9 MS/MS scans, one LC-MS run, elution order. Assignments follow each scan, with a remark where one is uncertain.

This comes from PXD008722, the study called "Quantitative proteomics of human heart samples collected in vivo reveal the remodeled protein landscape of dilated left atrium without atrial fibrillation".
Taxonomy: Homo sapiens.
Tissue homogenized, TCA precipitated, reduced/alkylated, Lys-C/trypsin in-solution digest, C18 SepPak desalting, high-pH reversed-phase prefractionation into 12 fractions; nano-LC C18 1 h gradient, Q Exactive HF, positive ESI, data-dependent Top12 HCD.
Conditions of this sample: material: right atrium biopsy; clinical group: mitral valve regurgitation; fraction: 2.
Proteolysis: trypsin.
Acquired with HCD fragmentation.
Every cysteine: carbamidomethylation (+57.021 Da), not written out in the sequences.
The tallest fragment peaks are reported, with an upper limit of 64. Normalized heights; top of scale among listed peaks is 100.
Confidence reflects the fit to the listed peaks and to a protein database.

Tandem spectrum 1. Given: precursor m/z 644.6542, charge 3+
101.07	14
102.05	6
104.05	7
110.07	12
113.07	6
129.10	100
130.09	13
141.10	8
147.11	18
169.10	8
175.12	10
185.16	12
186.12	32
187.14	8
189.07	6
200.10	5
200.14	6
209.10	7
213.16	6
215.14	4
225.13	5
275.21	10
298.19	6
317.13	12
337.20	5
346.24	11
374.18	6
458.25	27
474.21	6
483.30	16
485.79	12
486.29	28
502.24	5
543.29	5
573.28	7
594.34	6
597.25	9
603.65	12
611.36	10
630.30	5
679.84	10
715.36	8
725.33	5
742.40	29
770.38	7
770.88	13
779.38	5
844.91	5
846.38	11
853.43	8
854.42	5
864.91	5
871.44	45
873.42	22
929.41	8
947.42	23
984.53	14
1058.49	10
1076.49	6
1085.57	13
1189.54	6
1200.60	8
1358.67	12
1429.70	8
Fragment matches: 147.11 is y1 +K | 275.21 is y2 +K | 346.24 is y3 +A | 483.30 is y4 +H | 611.36 is y5 +Q | 742.40 is y6 +M | 871.44 is y7 +E | 984.53 is y8 +L | 1085.57 is y9 +T | 543.29 is y9^2 | 1200.60 is y10 +D | 1358.67 is y12 +GT | 679.84 is y12^2 | 1429.70 is y13 +A | 715.36 is y13^2 | 779.38 is y14^2 +Q | 844.91 is y15^2 +M | 873.42 is y16^2 +G | 186.12 is b2 +GK | 374.18 is b4 +GM | 502.24 is b5 +Q | 573.28 is b6 +A | 630.30 is b7 +G | 846.38 is b9 +TD | 947.42 is b10 +T | 474.21 is b10^2 | 1189.54 is b12 +LE | 129.10 is y1-H2O | 130.09 is y1-NH3 | 594.34 is y5-NH3 | 853.43 is y7-H2O | 854.42 is y7-NH3 | 770.38 is y14-H2O^2 | 770.88 is y14-NH3^2 | 864.91 is y16-NH3^2 | 169.10 is b2-NH3 | 225.13 is b3-H2O | 113.07 is b3-H2O^2 | 929.41 is b10-H2O | 187.14 is internal TL-CO | 189.07 is internal GM | 200.10 is internal QA | 200.14 is internal AK | 209.10 is internal HA | 215.14 is internal TL | 317.13 is internal GMQ | 337.20 is internal HAK | 101.07 is imm. Q | 102.05 is imm. E | 104.05 is imm. M | 110.07 is imm. H
Shortlist:
1) GKGMQAGTDTLEMQHAKK at M+1 (confidence 0.99)
Residues whose order the peaks leave open: G1-K2

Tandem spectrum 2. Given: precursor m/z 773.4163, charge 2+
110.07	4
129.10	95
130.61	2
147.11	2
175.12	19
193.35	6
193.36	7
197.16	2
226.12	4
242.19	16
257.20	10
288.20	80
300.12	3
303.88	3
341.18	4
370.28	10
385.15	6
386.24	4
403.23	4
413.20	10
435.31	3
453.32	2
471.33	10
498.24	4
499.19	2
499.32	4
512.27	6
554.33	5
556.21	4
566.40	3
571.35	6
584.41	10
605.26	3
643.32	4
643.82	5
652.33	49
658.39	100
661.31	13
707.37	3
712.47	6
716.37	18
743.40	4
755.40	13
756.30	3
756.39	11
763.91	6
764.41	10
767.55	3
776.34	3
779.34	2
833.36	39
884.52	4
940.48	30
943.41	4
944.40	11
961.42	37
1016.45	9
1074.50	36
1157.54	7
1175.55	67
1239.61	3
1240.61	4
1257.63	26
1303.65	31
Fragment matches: 175.12 is y1 +R | 288.20 is y2 +L | 403.23 is y3 +D | 661.31 is y5 +EE | 776.34 is y6 +D | 833.36 is y7 +G | 961.42 is y8 +Q | 1074.50 is y9 +I | 1175.55 is y10 +T | 1303.65 is y11 +K | 652.33 is y11^2 | 716.37 is y12^2 +K | 242.19 is b2 +IK | 370.28 is b3 +K | 471.33 is b4 +T | 584.41 is b5 +I | 712.47 is b6 +Q | 884.52 is b8 +GD | 1257.63 is b11 +EED | 943.41 is y8-H2O | 944.40 is y8-NH3 | 1157.54 is y10-H2O | 643.32 is y11-H2O^2 | 643.82 is y11-NH3^2 | 707.37 is y12-H2O^2 | 453.32 is b4-H2O | 566.40 is b5-H2O | 1239.61 is b11-H2O | 1240.61 is b11-NH3 | 763.91 is parent-H2O^2 | 764.41 is parent-NH3^2 | 257.20 is internal KK
Shortlist:
1) IKKTIQGDEEDLR at M+1 (confidence 0.99)
Residues whose order the peaks leave open: none

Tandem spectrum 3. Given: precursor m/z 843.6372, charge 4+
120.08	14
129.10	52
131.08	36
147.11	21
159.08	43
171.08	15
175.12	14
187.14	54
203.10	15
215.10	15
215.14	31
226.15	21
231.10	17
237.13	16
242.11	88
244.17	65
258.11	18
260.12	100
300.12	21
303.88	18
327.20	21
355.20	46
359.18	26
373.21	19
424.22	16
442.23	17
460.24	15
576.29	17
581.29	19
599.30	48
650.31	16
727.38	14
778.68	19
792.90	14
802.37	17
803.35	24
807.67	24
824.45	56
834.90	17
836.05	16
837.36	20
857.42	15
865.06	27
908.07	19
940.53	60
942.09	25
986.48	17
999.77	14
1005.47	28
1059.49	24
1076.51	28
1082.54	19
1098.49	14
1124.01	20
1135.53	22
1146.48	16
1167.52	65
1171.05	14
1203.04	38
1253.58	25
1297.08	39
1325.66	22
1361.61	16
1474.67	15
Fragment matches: 147.11 is y1 +K | 244.17 is y2 +P | 599.30 is y5 +PEE | 824.45 is y7 +PK | 1082.54 is y9 +EE | 1325.66 is y12 +GSV | 727.38 is y13^2 +K | 792.90 is y14^2 +M | 857.42 is y15^2 +E | 1059.49 is y18^2 +M[Oxidation]QE | 1124.01 is y19^2 +E | 1167.52 is y20^2 +S | 778.68 is y20^3 | 1203.04 is y21^2 +A | 802.37 is y21^3 | 1253.58 is y22^2 +T | 836.05 is y22^3 | 1297.08 is y23^2 +S | 865.06 is y23^3 | 1361.61 is y24^2 +E | 908.07 is y24^3 | 159.08 is b2 +SA | 260.12 is b3 +T | 373.21 is b4 +L | 460.24 is b5 +S | 999.77 is b28^3 | 129.10 is y1-H2O | 226.15 is y2-H2O | 581.29 is y5-H2O | 1135.53 is y20-CH4SO^2 | 1171.05 is y21-CH4SO^2 | 242.11 is b3-H2O | 355.20 is b4-H2O | 442.23 is b5-H2O | 131.08 is a2 | 187.14 is internal TL-CO | 203.10 is internal TE-CO | 215.14 is internal TL | 231.10 is internal TE | 258.11 is internal QE
Shortlist:
1) SATLSSTESTASEM[Oxidation]QEEMKGSVEEPKPEEPK at M+2 (confidence 0.95)
Residues whose order the peaks leave open: S1-A2, S6-T7, M14-E16, G20-V22, P25-K26, P27-E28

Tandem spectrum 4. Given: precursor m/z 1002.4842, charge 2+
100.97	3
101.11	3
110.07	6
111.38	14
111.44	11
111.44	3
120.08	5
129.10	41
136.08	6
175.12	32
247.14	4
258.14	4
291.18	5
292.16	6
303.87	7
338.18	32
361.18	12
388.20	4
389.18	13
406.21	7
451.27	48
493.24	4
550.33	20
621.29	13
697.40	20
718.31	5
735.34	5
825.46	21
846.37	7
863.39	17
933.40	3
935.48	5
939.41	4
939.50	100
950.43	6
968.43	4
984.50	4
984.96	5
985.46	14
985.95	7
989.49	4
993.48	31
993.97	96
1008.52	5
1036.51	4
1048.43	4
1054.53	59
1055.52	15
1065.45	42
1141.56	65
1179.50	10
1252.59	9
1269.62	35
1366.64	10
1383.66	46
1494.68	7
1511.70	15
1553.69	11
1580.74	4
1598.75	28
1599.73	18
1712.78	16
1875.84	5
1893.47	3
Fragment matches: 175.12 is y1 +R | 338.18 is y2 +Y | 451.27 is y3 +L | 550.33 is y4 +V | 697.40 is y5 +F | 825.46 is y6 +Q | 939.50 is y7 +N | 1054.53 is y8 +N[Deamidated] | 1141.56 is y9 +S | 1269.62 is y10 +Q | 1383.66 is y11 +N | 1511.70 is y12 +Q | 1598.75 is y13 +S | 1712.78 is y14 +N | 1875.84 is y15 +Y | 292.16 is b2 +KY | 406.21 is b3 +N | 493.24 is b4 +S | 621.29 is b5 +Q | 735.34 is b6 +N | 863.39 is b7 +Q | 950.43 is b8 +S | 1065.45 is b9 +N[Deamidated] | 1179.50 is b10 +N | 1553.69 is b13 +QFV | 1252.59 is y10-NH3 | 1366.64 is y11-NH3 | 1494.68 is y12-NH3 | 1580.74 is y13-H2O | 388.20 is b3-H2O | 389.18 is b3-NH3 | 718.31 is b6-NH3 | 846.37 is b7-NH3 | 933.40 is b8-NH3 | 1048.43 is b9-NH3 | 101.11 is a1 | 993.48 is parent-H2O^2 | 993.97 is parent-NH3^2 | 247.14 is internal FV | 120.08 is imm. F | 136.08 is imm. Y
Shortlist:
1) KYNSQNQSN[Deamidated]NQFVLYR (confidence 0.99)
Residues whose order the peaks leave open: none

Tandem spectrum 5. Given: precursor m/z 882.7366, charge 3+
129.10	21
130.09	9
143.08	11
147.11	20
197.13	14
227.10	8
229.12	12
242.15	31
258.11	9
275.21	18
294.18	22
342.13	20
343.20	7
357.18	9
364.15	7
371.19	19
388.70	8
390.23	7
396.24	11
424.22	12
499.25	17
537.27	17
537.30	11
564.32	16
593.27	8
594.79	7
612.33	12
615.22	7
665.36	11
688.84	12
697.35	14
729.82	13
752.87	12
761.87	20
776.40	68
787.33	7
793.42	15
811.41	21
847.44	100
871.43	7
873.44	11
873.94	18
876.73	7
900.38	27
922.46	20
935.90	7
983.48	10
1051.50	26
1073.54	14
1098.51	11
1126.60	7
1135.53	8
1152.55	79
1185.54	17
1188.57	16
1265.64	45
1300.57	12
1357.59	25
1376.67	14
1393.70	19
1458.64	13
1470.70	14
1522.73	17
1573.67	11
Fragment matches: 147.11 is y1 +K | 275.21 is y2 +K | 390.23 is y3 +D | 537.30 is y4 +F | 983.48 is y7 +EW[Dioxidation]V | 1098.51 is y8 +D | 1185.54 is y9 +S | 593.27 is y9^2 | 1300.57 is y10 +D | 1357.59 is y11 +G | 1458.64 is y12 +T | 729.82 is y12^2 | 1573.67 is y13 +D | 787.33 is y13^2 | 900.38 is y15^2 +PE | 935.90 is y16^2 +A | 396.24 is b4 | 564.32 is b6 +PA | 776.40 is b8 +PD | 388.70 is b8^2 | 847.44 is b9 +A | 424.22 is b9^2 | 1073.54 is b11 +PE | 537.27 is b11^2 | 1188.57 is b12 +D | 594.79 is b12^2 | 129.10 is y1-H2O | 130.09 is y1-NH3 | 876.73 is parent-H2O^3 | 227.10 is internal PE | 342.13 is internal PED | 615.22 is internal PEDTGD
Shortlist:
1) APARPAPDAPEDTGDSDEW[Dioxidation]VFDKK (confidence 0.85)
Residues whose order the peaks leave open: A1-R4, P5-A6, P7-D8, P10-E11, E18-V20

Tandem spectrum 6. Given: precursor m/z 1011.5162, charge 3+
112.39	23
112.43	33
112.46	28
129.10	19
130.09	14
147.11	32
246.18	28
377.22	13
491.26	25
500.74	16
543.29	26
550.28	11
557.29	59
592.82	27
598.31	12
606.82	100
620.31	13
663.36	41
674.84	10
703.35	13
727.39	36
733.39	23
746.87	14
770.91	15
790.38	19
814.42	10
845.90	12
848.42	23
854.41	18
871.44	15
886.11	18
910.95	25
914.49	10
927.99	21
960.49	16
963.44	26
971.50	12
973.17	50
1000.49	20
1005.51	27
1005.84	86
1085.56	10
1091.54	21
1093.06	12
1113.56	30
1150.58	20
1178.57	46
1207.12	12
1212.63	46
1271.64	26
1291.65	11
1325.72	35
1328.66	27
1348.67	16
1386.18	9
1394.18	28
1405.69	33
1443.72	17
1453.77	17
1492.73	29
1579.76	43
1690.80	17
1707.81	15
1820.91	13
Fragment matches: 147.11 is y1 +K | 1212.63 is y10 | 606.82 is y10^2 | 1325.72 is y11 +L | 663.36 is y11^2 | 130.09 is y1-NH3 | 491.26 is y8-NH3^2 | 598.31 is y10-NH3^2
Shortlist:
1) QTVSM[Oxidation]AINEVFNELILDVLKQGYMMK at M+2 (confidence 0.30)

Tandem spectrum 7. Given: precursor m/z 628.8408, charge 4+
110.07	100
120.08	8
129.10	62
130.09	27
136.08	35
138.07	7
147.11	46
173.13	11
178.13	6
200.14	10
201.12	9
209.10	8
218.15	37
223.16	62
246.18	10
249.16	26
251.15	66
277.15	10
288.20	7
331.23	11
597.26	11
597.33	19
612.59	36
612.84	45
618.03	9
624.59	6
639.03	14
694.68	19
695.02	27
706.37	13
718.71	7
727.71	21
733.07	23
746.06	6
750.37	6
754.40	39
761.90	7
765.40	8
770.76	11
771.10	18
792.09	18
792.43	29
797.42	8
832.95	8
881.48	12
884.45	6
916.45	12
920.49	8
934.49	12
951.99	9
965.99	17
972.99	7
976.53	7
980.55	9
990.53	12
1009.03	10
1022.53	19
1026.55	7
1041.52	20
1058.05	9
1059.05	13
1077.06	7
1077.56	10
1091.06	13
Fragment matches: 147.11 is y1 +K | 218.15 is y2 +A | 331.23 is y3 +L | 639.03 is y17^3 | 754.40 is y21^3 | 792.09 is y22^3 +L | 251.15 is b2 +HL | 597.26 is b6 | 1041.52 is b19^2 | 694.68 is b19^3 | 1091.06 is b20^2 +V | 727.71 is b20^3 | 765.40 is b21^3 +L | 129.10 is y1-H2O | 130.09 is y1-NH3 | 200.14 is y2-H2O | 201.12 is y2-NH3 | 223.16 is a2 | 612.59 is parent-CH4SO^4 | 110.07 is imm. H | 612.84 is parent-CH4SO^4 isotope | 695.02 is b19^3 isotope | 792.43 is y22^3 isotope
Shortlist:
1) HLSSGDLLRDNM[Oxidation]LRGTEIGVLAK at M+1 (confidence 0.90)
Residues whose order the peaks leave open: S3-D6, L7-G19

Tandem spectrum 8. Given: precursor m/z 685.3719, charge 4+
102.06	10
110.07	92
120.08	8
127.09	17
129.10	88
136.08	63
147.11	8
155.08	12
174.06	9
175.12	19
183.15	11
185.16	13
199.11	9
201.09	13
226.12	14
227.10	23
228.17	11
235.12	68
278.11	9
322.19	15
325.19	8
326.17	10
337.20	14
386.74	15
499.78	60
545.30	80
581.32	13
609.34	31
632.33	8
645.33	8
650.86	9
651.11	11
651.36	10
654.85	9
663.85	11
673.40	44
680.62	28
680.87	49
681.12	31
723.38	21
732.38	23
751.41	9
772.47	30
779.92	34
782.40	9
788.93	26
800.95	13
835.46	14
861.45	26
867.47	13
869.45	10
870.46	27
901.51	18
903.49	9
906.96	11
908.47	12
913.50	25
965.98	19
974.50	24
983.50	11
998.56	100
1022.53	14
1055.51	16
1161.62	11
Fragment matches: 175.12 is y1 +R | 545.30 is y5 | 673.40 is y6 +K | 337.20 is y6^2 | 772.47 is y7 +V | 386.74 is y7^2 | 901.51 is y8 +E | 998.56 is y9 +P | 499.78 is y9^2 | 1161.62 is y10 +Y | 581.32 is y10^2 | 867.47 is y23^3 | 650.86 is y23^4 | 235.12 is b2 +HP | 632.33 is b11^2 | 732.38 is b13^2 +IS | 788.93 is b14^2 +L | 870.46 is b15^2 +Y | 983.50 is b17^2 +PE | 723.38 is b13-H2O^2 | 779.92 is b14-H2O^2 | 861.45 is b15-H2O^2 | 974.50 is b17-H2O^2 | 680.62 is parent-H2O^4 | 680.87 is parent-NH3^4 | 199.11 is internal PE-CO | 227.10 is internal PE | 228.17 is internal VK | 326.17 is internal PEV | 102.06 is imm. E | 110.07 is imm. H | 136.08 is imm. Y | 651.11 is y23^4 isotope | 651.36 is y23^4 2nd isotope | 681.12 is parent-NH3^4 isotope
Shortlist:
1) HPSTNSLLREQISLYPEVKGEIAR at M+1 (confidence 0.90)
Residues whose order the peaks leave open: S3-Q11, I12-S13, G20-A23

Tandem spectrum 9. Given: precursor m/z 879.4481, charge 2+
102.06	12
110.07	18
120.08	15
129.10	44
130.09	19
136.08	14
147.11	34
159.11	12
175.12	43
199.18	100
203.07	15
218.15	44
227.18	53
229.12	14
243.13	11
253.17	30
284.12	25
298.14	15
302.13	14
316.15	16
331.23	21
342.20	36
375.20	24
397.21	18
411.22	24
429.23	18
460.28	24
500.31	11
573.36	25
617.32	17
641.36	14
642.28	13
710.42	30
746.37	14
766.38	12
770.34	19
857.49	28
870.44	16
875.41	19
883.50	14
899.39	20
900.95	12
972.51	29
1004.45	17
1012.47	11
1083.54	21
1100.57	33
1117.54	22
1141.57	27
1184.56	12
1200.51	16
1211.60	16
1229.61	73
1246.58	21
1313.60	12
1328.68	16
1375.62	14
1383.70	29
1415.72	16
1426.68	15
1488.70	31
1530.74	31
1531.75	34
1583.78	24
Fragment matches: 147.11 is y1 +K | 218.15 is y2 +A | 331.23 is y3 +I | 460.28 is y4 +E | 573.36 is y5 +L | 710.42 is y6 +H | 857.49 is y7 +F | 972.51 is y8 +D | 1100.57 is y9 +Q | 1229.61 is y10 +E | 1328.68 is y11 +V | 1415.72 is y12 +S | 1530.74 is y13 +D | 227.18 is b2 +LL | 342.20 is b3 +D | 429.23 is b4 +S | 1184.56 is b10 | 1426.68 is b12 +LE | 129.10 is y1-H2O | 130.09 is y1-NH3 | 1083.54 is y9-NH3 | 1211.60 is y10-H2O | 411.22 is b4-H2O | 199.18 is a2 | 870.44 is parent-NH3^2 | 203.07 is internal DS | 229.12 is internal LD | 243.13 is internal LE | 284.12 is internal DSV-H2O | 298.14 is internal LDS-H2O | 302.13 is internal DSV | 316.15 is internal LDS | 102.06 is imm. E | 110.07 is imm. H | 120.08 is imm. F | 1531.75 is y13 isotope
Shortlist:
1) LLDSVEQDFHLEIAK at M+1 (confidence 0.90)
Residues whose order the peaks leave open: none